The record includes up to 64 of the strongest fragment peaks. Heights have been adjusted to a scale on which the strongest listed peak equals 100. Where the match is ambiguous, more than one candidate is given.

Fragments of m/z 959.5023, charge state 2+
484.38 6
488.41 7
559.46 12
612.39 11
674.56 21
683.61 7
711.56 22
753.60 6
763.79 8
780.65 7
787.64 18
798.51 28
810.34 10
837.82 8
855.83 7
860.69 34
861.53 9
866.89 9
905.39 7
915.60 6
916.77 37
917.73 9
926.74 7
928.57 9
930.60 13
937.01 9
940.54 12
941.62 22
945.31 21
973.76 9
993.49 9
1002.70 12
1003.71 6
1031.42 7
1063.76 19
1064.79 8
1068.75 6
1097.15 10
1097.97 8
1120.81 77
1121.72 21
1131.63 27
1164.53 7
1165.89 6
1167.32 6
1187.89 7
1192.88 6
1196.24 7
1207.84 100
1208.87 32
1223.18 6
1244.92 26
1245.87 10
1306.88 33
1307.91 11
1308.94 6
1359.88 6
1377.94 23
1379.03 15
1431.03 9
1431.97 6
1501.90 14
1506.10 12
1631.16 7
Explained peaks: 488.41 (y4) | 559.46 (y5 +A) | 674.56 (y6 +D) | 787.64 (y7 +L) | 916.77 (y8 +E) | 1063.76 (y9 +F) | 1120.81 (y10 +G) | 1207.84 (y11 +S) | 1306.88 (y12 +V) | 1377.94 (y13 +A) | 1506.10 (y14 +Q) | 753.60 (y14^2) | 810.34 (y15^2 +L) | 866.89 (y16^2 +L) | 612.39 (b6) | 711.56 (b7 +V) | 798.51 (b8 +S) | 855.83 (b9 +G) | 1002.70 (b10 +F) | 1131.63 (b11 +E) | 1244.92 (b12 +L) | 1431.03 (b14 +DA) | 1501.90 (b15 +A) | 1631.16 (b16 +E) | 780.65 (b8-18) | 683.61 (a7) | 917.73 (y8 isotope) | 1003.71 (b10 isotope) | 1064.79 (y9 isotope) | 1121.72 (y10 isotope) | 1208.87 (y11 isotope) | 1245.87 (b12 isotope) | 1307.91 (y12 isotope) | 1379.03 (y13 isotope) | 1431.97 (b14 isotope)
Leading candidate: DALLQAVSGFELDAAELR, 99%
Formula: C84H136N22O29
Bond coverage: 15 of 17
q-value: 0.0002
Neutral mass: 1916.990 Da

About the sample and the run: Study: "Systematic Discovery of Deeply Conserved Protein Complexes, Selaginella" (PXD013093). Material from Selaginella moellendorffii was analysed. The digest was prepared with trypsin. Instrument: Orbitrap Fusion Lumos. Fragments were measured at unit resolution, so match them within 0.5 m/z.